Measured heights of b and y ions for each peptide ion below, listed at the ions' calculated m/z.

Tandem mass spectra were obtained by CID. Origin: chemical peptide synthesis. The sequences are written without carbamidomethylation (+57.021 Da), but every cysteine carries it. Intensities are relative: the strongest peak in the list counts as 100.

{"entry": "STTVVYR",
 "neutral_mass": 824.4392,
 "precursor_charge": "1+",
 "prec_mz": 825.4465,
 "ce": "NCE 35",
 "mz": [290.13, 338.18, 389.20, 437.25, 488.27, 536.32, 637.37, 651.33, 738.41],
 "int": [20, 45, 100, 30, 68, 41, 50, 11, 14],
 "ion": ["b3", "y2", "b4", "y3", "b5", "y4", "y5", "b6", "y6"]}

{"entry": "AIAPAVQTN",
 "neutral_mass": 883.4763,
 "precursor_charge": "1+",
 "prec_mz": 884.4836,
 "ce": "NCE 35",
 "mz": [362.17, 424.26, 461.24, 523.32, 629.33, 651.38, 700.36, 752.43],
 "int": [4, 2, 3, 21, 100, 21, 37, 20],
 "ion": ["y3", "b5", "y4", "b6", "y6", "b7", "y7", "b8"]}

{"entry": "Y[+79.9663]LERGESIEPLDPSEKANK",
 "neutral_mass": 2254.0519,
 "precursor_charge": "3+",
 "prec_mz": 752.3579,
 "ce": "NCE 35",
 "mz": [261.16, 332.19, 357.12, 387.21, 444.72, 458.18, 460.29, 486.16, 501.27, 514.73, 549.79, 579.25, 589.33, 614.31, 627.77, 642.26, 670.86, 676.36, 684.32, 699.29, 714.37, 741.83, 773.42, 778.89, 790.36, 807.40, 828.33, 833.87, 885.46, 888.44, 898.39, 915.36, 997.96, 1001.53, 1006.52, 1028.44, 1054.98, 1098.58, 1157.49, 1227.62, 1367.62, 1482.65],
 "int": [2, 3, 4, 50, 8, 6, 7, 3, 5, 5, 61, 11, 4, 7, 13, 5, 6, 9, 9, 4, 7, 6, 73, 1, 3, 3, 15, 2, 5, 38, 7, 16, 7, 12, 2, 12, 12, 54, 100, 5, 4, 22],
 "ion": ["y2", "y3", "b2", "y7²⁺", "y8²⁺", "b7²⁺", "y4", "b3", "y9²⁺", "b8²⁺", "y10²⁺", "b9²⁺", "y5", "y11²⁺", "b10²⁺", "b4", "y12²⁺", "y6", "b11²⁺", "b5", "y13²⁺", "b12²⁺", "y7", "y14²⁺", "b13²⁺", "y15²⁺", "b6", "b14²⁺", "y16²⁺", "y8", "b15²⁺", "b7", "b17²⁺", "y9", "y18²⁺", "b8", "b18²⁺", "y10", "b9", "y11", "b11", "b12"]}

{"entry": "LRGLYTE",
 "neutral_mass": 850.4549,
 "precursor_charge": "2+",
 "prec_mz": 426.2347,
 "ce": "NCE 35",
 "mz": [148.06, 220.65, 249.11, 270.19, 302.18, 327.21, 352.71, 369.69, 412.17, 440.30, 525.26, 582.28, 603.36, 704.41, 738.38],
 "int": [33, 1, 58, 9, 3, 4, 16, 13, 33, 18, 3, 13, 72, 100, 5],
 "ion": ["y1", "b4²⁺", "y2", "b2", "b5²⁺", "b3", "b6²⁺", "y6²⁺", "y3", "b4", "y4", "y5", "b5", "b6", "y6"]}

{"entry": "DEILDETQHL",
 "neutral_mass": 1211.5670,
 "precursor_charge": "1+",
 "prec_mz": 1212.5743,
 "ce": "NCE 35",
 "mz": [358.16, 397.22, 471.24, 498.27, 586.27, 627.31, 715.31, 742.34, 816.36, 855.42, 944.42, 968.50, 1081.48, 1097.55],
 "int": [4, 2, 5, 10, 4, 17, 9, 17, 14, 19, 11, 26, 100, 35],
 "ion": ["b3", "y3", "b4", "y4", "b5", "y5", "b6", "y6", "b7", "y7", "b8", "y8", "b9", "y9"]}

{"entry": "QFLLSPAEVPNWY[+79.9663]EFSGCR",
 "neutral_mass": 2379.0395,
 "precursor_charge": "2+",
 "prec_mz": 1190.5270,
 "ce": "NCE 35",
 "mz": [389.22, 479.20, 502.30, 589.33, 626.27, 755.31, 812.32, 847.84, 886.47, 896.36, 939.88, 985.54, 996.42, 998.34, 1052.96, 1082.59, 1126.50, 1298.47, 1382.71, 1395.52, 1494.59, 1623.63, 1625.74, 1694.67, 1791.72, 1878.75],
 "int": [2, 2, 3, 3, 3, 3, 2, 1, 4, 22, 19, 16, 6, 5, 2, 5, 5, 4, 2, 100, 21, 2, 1, 4, 25, 9],
 "ion": ["b3", "y4", "b4", "b5", "y5", "y6", "y12²⁺", "y13²⁺", "b8", "y14²⁺", "y15²⁺", "b9", "y16²⁺", "y7", "y17²⁺", "b10", "y18²⁺", "y9", "b12", "y10", "y11", "y12", "b13", "y13", "y14", "y15"]}

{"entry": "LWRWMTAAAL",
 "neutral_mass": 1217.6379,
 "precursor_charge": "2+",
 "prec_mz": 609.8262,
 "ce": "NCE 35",
 "mz": [203.14, 274.18, 300.17, 345.21, 446.26, 456.27, 460.24, 473.24, 508.76, 544.28, 553.28, 577.30, 642.35, 763.38, 773.39, 874.44, 919.48, 945.48, 1016.51, 1087.55],
 "int": [6, 3, 2, 2, 6, 7, 1, 5, 31, 100, 5, 4, 3, 3, 10, 8, 5, 13, 26, 8],
 "ion": ["y2", "y3", "b2", "y4", "y5", "b3", "y8²⁺", "b7²⁺", "b8²⁺", "b9²⁺", "y9²⁺", "y6", "b4", "y7", "b5", "b6", "y8", "b7", "b8", "b9"]}

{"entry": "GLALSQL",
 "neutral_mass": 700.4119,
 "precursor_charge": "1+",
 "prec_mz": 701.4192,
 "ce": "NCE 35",
 "mz": [242.15, 260.16, 347.19, 355.23, 442.27, 460.28, 531.31, 570.32, 644.40],
 "int": [7, 4, 13, 5, 19, 10, 14, 100, 2],
 "ion": ["b3", "y2", "y3", "b4", "b5", "y4", "y5", "b6", "y6"]}

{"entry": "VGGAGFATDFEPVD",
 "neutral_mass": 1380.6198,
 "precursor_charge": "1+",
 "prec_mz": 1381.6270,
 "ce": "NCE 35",
 "mz": [560.28, 661.33, 776.36, 822.35, 893.39, 923.43, 1040.46, 1052.47, 1097.48, 1149.52, 1168.52, 1225.54, 1248.59, 1282.56],
 "int": [2, 2, 11, 5, 5, 11, 2, 100, 5, 4, 1, 9, 42, 1],
 "ion": ["b7", "b8", "b9", "y7", "y8", "b10", "y9", "b11", "y10", "b12", "y11", "y12", "b13", "y13"]}

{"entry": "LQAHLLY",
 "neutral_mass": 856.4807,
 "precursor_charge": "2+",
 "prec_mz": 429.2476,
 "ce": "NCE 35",
 "mz": [182.08, 225.63, 242.15, 282.17, 295.17, 313.19, 338.71, 372.71, 408.25, 450.25, 545.31, 563.33, 616.35, 676.41, 744.40],
 "int": [57, 6, 17, 3, 10, 2, 15, 2, 3, 6, 3, 19, 38, 100, 6],
 "ion": ["y1", "b4²⁺", "b2", "b5²⁺", "y2", "b3", "b6²⁺", "y6²⁺", "y3", "b4", "y4", "b5", "y5", "b6", "y6"]}

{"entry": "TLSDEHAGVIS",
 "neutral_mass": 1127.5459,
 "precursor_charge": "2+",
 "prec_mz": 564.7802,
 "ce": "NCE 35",
 "mz": [215.14, 219.13, 302.17, 417.20, 455.72, 457.71, 512.26, 514.26, 546.24, 583.32, 683.30, 712.36, 754.34, 811.36, 827.39, 910.43, 914.42, 1023.51],
 "int": [25, 14, 2, 3, 18, 5, 100, 2, 7, 2, 3, 5, 2, 3, 6, 72, 93, 8],
 "ion": ["b2", "y2", "b3", "b4", "b9²⁺", "y9²⁺", "b10²⁺", "y10²⁺", "b5", "y6", "b6", "y7", "b7", "b8", "y8", "b9", "y9", "b10"]}